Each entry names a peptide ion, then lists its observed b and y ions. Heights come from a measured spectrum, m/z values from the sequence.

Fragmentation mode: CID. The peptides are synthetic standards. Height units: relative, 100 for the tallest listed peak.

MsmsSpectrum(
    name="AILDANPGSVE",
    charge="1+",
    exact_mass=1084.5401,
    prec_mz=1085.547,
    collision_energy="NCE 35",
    mz_array=[488.24, 598.32, 602.28, 673.32, 695.37, 752.39, 788.34, 839.43, 901.43, 938.49, 1014.51],
    intensity_array=[77, 12, 15, 3, 4, 10, 6, 24, 10, 100, 1],
    ann=["y5+", "b6+", "y6+", "y7+", "b7+", "b8+", "y8+", "b9+", "y9+", "b10+", "y10+"]
)

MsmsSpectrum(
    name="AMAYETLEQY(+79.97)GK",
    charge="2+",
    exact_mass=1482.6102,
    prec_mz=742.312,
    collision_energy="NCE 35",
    mz_array=[274.12, 409.18, 437.19, 447.16, 459.70, 524.22, 566.23, 575.22, 605.76, 641.27, 667.28, 704.27, 706.79, 780.36, 817.35, 909.40, 918.40, 1037.46, 1047.44, 1210.50, 1280.49, 1281.54, 1337.51],
    intensity_array=[11, 17, 12, 28, 3, 5, 21, 27, 38, 65, 23, 46, 31, 25, 51, 23, 100, 15, 53, 40, 18, 32, 17],
    ann=["b3+", "y6++", "b4+", "y3+", "y7++", "y8++", "b5+", "y4+", "y9++", "y10++", "b6+", "y5+", "y11++", "b7+", "y6+", "b8+", "y7+", "b9+", "y8+", "y9+", "b10+", "y10+", "b11+"]
)

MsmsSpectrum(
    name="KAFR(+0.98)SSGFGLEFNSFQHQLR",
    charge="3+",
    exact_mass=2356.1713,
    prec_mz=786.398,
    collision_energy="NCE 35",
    mz_array=[277.16, 288.20, 341.19, 347.21, 414.73, 416.26, 458.24, 470.24, 504.29, 515.26, 526.78, 553.32, 588.80, 591.32, 653.32, 664.84, 678.36, 681.38, 709.86, 721.86, 735.38, 738.37, 765.37, 811.91, 828.45, 838.91, 840.42, 882.45, 883.93, 902.94, 915.48, 927.45, 939.47, 971.47, 1005.99, 1029.52, 1035.49, 1052.55, 1079.53, 1092.04, 1115.05, 1176.59, 1181.59, 1305.63, 1328.66],
    intensity_array=[2, 3, 1, 2, 4, 6, 5, 1, 1, 4, 3, 13, 12, 3, 7, 3, 2, 14, 4, 5, 5, 6, 56, 3, 10, 2, 10, 3, 9, 4, 12, 100, 5, 4, 4, 12, 9, 4, 12, 6, 18, 7, 6, 5, 2],
    ann=["y4++", "y2+", "y5++", "b3+", "y6++", "y3+", "y7++", "b9++", "b4+", "y8++", "b10++", "y4+", "y9++", "b5+", "y10++", "b12++", "b6+", "y5+", "y11++", "b13++", "b7+", "y12++", "b14++", "y13++", "y6+", "b15++", "y14++", "b8+", "y15++", "b16++", "y7+", "y16++", "b9+", "b17++", "y17++", "y8+", "b18++", "b10+", "y18++", "b19++", "y19++", "y9+", "b11+", "y10+", "b12+"]
)

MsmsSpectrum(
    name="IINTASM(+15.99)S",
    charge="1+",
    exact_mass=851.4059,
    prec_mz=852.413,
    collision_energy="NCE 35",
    mz_array=[253.09, 340.12, 341.22, 411.15, 442.27, 512.20, 513.30, 600.34, 626.24, 739.33, 747.37],
    intensity_array=[3, 11, 3, 10, 13, 30, 70, 27, 85, 2, 100],
    ann=["y2+", "y3+", "b3+", "y4+", "b4+", "y5+", "b5+", "b6+", "y6+", "y7+", "b7+"]
)